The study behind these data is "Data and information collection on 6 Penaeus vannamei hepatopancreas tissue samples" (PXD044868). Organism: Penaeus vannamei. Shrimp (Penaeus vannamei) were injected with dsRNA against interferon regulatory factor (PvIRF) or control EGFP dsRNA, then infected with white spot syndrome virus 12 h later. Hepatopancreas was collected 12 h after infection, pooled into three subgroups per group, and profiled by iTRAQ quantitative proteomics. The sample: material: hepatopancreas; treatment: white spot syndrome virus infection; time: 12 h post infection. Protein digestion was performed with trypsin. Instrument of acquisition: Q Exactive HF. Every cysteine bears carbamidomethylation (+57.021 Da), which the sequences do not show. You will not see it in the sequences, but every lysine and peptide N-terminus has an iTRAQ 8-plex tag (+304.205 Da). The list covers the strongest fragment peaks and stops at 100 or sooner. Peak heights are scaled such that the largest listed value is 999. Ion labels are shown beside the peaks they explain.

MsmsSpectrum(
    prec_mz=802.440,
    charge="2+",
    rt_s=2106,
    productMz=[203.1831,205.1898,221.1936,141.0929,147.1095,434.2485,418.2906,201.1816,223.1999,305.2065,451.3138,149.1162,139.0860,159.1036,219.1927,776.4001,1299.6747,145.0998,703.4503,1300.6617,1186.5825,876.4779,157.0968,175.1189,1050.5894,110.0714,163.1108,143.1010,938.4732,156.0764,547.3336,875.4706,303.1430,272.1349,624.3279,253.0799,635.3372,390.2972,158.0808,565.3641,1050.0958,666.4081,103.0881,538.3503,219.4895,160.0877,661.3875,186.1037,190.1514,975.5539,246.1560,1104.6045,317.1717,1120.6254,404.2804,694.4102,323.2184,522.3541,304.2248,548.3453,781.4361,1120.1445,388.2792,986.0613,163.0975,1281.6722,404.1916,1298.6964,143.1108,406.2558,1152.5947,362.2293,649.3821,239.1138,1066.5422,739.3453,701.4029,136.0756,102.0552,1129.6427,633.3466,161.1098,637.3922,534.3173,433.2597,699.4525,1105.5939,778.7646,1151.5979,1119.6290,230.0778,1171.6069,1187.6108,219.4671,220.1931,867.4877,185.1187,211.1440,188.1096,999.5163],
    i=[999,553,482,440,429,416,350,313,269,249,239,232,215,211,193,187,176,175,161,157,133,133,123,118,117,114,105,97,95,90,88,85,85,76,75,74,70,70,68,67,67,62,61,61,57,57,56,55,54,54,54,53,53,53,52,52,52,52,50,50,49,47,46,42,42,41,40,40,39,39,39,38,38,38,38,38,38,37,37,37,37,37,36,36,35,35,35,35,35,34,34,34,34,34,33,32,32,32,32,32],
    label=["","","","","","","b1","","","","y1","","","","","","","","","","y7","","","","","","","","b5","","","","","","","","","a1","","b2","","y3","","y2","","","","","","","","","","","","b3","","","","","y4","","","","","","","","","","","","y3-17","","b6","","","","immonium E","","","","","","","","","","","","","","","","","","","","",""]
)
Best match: IFEEDQSK
Conf.: fairly confident
Formula: C57[13C]14H114N16[15N]2O23
Monoisotopic mass: 1602.8715 Da
Bonds covered: 7 of 7
From protein: Integrin alpha 8 (C7M84_014185, A0A3R7QHL0)
Species: Penaeus vannamei
Observed mass: 1602.865 Da
Cleavage: one end was not made by the enzyme
Order taken from the database: none